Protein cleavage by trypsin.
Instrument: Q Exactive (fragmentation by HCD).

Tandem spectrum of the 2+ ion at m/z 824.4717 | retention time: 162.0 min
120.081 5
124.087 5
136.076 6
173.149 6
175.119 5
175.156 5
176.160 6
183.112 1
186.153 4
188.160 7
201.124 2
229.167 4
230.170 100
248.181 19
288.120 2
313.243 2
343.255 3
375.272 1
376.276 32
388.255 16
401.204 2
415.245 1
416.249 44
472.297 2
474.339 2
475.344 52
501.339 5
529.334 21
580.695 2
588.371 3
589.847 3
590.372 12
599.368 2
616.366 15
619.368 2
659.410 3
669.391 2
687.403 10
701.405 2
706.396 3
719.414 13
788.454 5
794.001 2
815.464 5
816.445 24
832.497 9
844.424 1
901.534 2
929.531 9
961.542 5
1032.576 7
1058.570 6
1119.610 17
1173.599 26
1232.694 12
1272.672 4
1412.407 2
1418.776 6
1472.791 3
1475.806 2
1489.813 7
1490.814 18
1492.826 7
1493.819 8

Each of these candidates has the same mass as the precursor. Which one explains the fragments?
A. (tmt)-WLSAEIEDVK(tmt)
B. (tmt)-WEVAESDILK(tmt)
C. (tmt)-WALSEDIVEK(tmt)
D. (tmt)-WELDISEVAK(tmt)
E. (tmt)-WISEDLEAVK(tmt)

Answer: A
Number of matched b and y ions: 18 for A, 5 for B, 8 for C, 4 for D and 10 for E.

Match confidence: almost certain, 99%
Annotated peaks: 376.276 -> y1+, 475.344 -> y2+, 590.372 -> y3+, 719.414 -> y4+, 832.497 -> y5+, 961.542 -> y6+, 1032.576 -> y7+, 1119.610 -> y8+, 1232.694 -> y9+, 416.249 -> b1+, 529.334 -> b2+, 616.366 -> b3+, 687.403 -> b4+, 816.445 -> b5+, 929.531 -> b6+, 1058.570 -> b7+, 1173.599 -> b8+, 1272.672 -> b9+, 701.405 -> y4-H2O+, 669.391 -> b4-H2O+, 388.255 -> a1+, 501.339 -> a2+, 588.371 -> a3+, 659.410 -> a4+, 788.454 -> a5+, 901.534 -> a6+, 815.464 -> p-H2O++, 183.112 -> internal-LS-H2O, 201.124 -> internal-LS, 288.120 -> internal-SAE, 401.204 -> internal-LSAE, 230.170 -> cleaved tag